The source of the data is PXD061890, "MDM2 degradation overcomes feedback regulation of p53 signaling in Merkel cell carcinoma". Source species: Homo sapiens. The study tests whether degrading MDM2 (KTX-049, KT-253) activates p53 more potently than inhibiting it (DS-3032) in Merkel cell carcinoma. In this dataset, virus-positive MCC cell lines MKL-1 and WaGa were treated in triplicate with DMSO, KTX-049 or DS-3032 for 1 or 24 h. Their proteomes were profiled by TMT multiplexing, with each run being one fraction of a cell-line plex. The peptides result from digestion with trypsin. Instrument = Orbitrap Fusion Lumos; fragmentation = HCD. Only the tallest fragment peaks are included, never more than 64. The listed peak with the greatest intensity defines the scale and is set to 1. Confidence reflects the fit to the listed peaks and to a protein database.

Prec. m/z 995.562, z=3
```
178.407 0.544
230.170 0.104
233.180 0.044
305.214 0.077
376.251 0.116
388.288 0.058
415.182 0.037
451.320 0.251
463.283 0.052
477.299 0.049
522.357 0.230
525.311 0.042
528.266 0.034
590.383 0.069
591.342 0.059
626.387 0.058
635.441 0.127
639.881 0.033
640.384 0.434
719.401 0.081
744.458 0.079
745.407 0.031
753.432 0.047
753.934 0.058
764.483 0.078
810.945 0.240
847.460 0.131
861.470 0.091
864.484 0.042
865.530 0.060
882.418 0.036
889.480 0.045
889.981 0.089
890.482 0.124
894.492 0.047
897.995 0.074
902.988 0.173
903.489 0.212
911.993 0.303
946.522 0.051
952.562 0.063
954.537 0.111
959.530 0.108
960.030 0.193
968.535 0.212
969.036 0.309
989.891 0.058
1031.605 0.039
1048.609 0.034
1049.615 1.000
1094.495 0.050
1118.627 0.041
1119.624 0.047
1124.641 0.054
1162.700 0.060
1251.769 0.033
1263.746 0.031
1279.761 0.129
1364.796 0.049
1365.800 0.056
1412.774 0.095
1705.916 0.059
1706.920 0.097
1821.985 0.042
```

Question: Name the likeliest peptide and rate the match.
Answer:
* (+304.21)-ASQQQK(+304.21)PEDTTIPSTELAK(+304.21), probability 99%

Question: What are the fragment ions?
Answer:
* 451.320 = y1
* 522.357 = y2
* 635.441 = y3
* 764.483 = y4
* 865.530 = y5
* 952.562 = y6
* 1049.615 = y7
* 525.311 = y7++
* 1162.700 = y8
* 1263.746 = y9
* 1364.796 = y10
* 1705.916 = y13
* 376.251 = b1
* 463.283 = b2
* 591.342 = b3
* 719.401 = b4
* 847.460 = b5
* 1279.761 = b6
* 640.384 = b6++
* 753.432 = b8++
* 810.945 = b9++
* 861.470 = b10++
* 911.993 = b11++
* 968.535 = b12++
* 1031.605 = y7-H2O
* 1124.641 = y15-H2O++
* 902.988 = b11-H2O++
* 959.530 = b12-H2O++
* 960.030 = b12-NH3++
* 1251.769 = a6
* 989.891 = parent-NH3+++
* 415.182 = internal PSTE
* 528.266 = internal PSTEL
* 305.214 = whole tag
* 753.934 = b8++ M+1
* 903.489 = b11-H2O++ M+1
* 969.036 = b12++ M+1
* 1365.800 = y10 M+1
* 1706.920 = y13 M+1

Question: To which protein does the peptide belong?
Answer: 26S proteasome non-ATPase regulatory subunit 8 (PSMD8, P48556), residues 319 to 337.

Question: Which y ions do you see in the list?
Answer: y1, y2, y3, y4, y5, y6, y7, y8, y9, y10 and y13.

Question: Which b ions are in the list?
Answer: b1, b2, b3, b4, b5, b6, b8, b9, b10, b11 and b12.